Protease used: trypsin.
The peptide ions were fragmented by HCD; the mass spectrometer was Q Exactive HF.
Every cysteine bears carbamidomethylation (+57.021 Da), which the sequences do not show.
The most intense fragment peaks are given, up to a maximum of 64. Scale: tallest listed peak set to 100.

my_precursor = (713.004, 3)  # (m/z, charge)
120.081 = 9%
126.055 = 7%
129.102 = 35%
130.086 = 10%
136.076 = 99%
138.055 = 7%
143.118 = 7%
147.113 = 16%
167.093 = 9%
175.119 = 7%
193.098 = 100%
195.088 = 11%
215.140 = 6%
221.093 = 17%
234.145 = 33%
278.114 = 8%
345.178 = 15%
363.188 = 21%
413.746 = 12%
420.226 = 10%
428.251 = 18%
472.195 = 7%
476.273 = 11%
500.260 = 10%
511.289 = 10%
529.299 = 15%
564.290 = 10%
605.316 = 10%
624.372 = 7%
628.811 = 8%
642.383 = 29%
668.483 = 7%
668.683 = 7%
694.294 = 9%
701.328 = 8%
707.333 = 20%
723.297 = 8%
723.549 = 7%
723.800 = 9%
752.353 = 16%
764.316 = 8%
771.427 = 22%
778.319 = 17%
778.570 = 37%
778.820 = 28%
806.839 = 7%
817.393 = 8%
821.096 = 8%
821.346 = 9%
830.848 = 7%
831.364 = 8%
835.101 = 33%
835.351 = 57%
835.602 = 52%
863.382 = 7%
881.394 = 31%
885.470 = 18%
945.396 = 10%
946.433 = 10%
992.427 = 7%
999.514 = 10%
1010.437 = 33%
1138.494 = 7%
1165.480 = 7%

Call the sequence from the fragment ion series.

Precursor m/z 713.004, charge 3+, neutral mass 2135.990 Da.

From the C-terminus, the y series, with water plus one proton (19.018) as its origin:
y1 147.113: +128.095 = K
y2 234.145: +87.032 = S
y3 363.188: +129.043 = E
y4 476.273: +113.085 = L/I
y5 605.316: +129.043 = E
y6 752.353: +147.037 = M(+15.99)
y7 881.394: +129.041 = E
y8 1010.437: +129.043 = E
y9 1138.494: +128.057 = Q
Step from the final y ion to the whole peptide (MH+): 998.50 = unidentified residues

Starting from a proton (1.007), the b series reads from the N-terminus:
b ion 428.251: +427.244 = unidentified residues
b ion 529.299: +101.048 = T
b ion 642.383: +113.084 = L/I
b ion 771.427: +129.044 = E
b ion 885.470: +114.043 = N
b ion 999.514: +114.044 = N

Sequence with mass gaps: [427.244 Da]TLENNQEEM[Oxidation]ELESK. L stands for leucine or isoleucine, which have the same mass.

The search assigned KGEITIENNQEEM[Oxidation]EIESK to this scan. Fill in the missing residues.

Gap 427.244 -> KGEI (427.243)
Its calculated mass is 2135.989 Da, and the precursor gives 2135.990.

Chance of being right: 0.99
Assigned peaks:
129.10 y1-H2O+
130.09 y1-NH3+
147.11 y1+
234.15 y2+
345.18 y3-H2O+
363.19 y3+
428.25 b4+
476.27 y4+
500.26 b9++
511.29 b5-H2O+
529.30 b5+
564.29 b10++
605.32 y5+
624.37 b6-H2O+
628.81 b11++
642.38 b6+
707.33 precursor-NH3+++
752.35 y6+
771.43 b7+
817.39 y7-CH4SO+
831.36 b14++
863.38 y7-H2O+
881.39 y7+
885.47 b8+
946.43 y8-CH4SO+
992.43 y8-H2O+
999.51 b9+
1010.44 y8+
1138.49 y9+